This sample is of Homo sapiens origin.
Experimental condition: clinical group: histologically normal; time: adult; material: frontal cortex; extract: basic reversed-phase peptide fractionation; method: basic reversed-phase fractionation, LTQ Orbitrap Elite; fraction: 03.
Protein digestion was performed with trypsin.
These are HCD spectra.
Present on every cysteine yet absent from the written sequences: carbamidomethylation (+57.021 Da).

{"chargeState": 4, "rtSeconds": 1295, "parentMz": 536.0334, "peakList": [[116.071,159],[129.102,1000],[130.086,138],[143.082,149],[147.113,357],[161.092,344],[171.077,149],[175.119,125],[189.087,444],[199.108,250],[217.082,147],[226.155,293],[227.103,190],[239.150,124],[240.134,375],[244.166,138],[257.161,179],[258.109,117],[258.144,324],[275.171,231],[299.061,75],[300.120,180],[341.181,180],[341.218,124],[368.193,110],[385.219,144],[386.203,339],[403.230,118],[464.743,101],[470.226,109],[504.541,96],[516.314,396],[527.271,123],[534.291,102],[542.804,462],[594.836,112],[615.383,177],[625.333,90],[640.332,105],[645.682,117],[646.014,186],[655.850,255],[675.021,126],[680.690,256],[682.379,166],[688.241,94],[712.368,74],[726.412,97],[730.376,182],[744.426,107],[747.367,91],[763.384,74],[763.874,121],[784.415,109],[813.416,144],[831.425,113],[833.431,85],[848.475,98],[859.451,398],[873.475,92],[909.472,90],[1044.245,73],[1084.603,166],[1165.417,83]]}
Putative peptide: TSEQKKEPEPKDEVLQQK
Estimated probability: 0.99
Alternatives: none found
Mods: none; Chemical formula: C91H153N25O34; Error: +1.5 ppm; Bonds covered: 14 of 17; Species: Homo sapiens; Neutral mass: 2140.104 Da
Peaks accounted for: 129.102 -> y1-H2O, 130.086 -> y1-NH3, 147.113 -> y1, 161.092 -> a2, 171.077 -> b2-H2O, 189.087 -> b2, 199.108 -> int. EP-CO, 217.082 -> int. SE, 226.155 -> int. PK, 227.103 -> int. EP, 257.161 -> y2-H2O, 258.109 -> int. EQ, 258.144 -> y2-NH3, 275.171 -> y2, 300.120 -> b3-H2O, 341.181 -> int. PKD, 341.218 -> int. VLQ, 385.219 -> y3-H2O, 386.203 -> y3-NH3, 403.230 -> y3, 464.743 -> b8++, 470.226 -> int. EPKD, 516.314 -> y4, 534.291 -> y9-NH3++, 542.804 -> y9++, 615.383 -> y5, 655.850 -> y11++, 680.690 -> y17+++, 682.379 -> int. PKDEVL, 726.412 -> y6-H2O, 744.426 -> y6, 763.874 -> b13++, 784.415 -> y13++, 813.416 -> b14++, 831.425 -> b7, 848.475 -> y14++, 859.451 -> y7, 1084.603 -> y9